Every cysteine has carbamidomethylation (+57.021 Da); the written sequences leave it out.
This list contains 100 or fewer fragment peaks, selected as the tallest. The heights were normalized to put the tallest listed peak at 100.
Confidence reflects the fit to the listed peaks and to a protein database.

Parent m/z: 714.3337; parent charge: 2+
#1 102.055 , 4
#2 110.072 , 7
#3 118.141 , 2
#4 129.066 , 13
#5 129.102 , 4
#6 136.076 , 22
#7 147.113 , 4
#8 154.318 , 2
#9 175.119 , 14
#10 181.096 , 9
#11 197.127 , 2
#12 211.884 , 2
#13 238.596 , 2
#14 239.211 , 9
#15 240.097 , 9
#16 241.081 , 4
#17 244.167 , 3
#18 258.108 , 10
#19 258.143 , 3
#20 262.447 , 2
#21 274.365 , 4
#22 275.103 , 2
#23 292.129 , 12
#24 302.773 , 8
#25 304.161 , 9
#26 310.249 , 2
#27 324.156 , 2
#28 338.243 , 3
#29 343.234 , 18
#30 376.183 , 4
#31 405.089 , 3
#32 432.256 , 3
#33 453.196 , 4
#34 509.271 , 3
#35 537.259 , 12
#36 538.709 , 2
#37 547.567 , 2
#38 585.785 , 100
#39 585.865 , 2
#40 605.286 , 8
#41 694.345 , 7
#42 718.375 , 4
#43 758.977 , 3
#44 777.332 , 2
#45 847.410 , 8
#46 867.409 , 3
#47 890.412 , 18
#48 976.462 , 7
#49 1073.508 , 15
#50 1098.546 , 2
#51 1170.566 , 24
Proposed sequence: EQPPEELTAEER
Match confidence: 0.99
Chemical formula: C59H94N16O25 | Mass error: -3.3 ppm | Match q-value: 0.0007 | Source protein: dual-specificity kinase (Doa, Q86B72) | Residues: 466-477 | Protein's organism: Drosophila melanogaster | Order not fixed by the main ion series: E1-Q2, T8-E10
Ions assigned: 102.06 a1, 175.12 y1, 240.10 b2-H2O, 241.08 b2-NH3, 258.11 b2, 304.16 y2, 324.16 internal PPE, 453.20 internal PPEE, 537.26 y9++, 585.79 y10++, 605.29 y5, 718.38 y6, 847.41 y7, 976.46 y8, 1073.51 y9, 1170.57 y10

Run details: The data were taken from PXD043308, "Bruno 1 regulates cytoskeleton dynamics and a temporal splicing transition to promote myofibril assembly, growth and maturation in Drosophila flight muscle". The specimen is from Drosophila melanogaster. The sample: material: flight muscle. Peptides were generated by digestion with trypsin. Mass spectrometer Q Exactive HF, fragmentation HCD.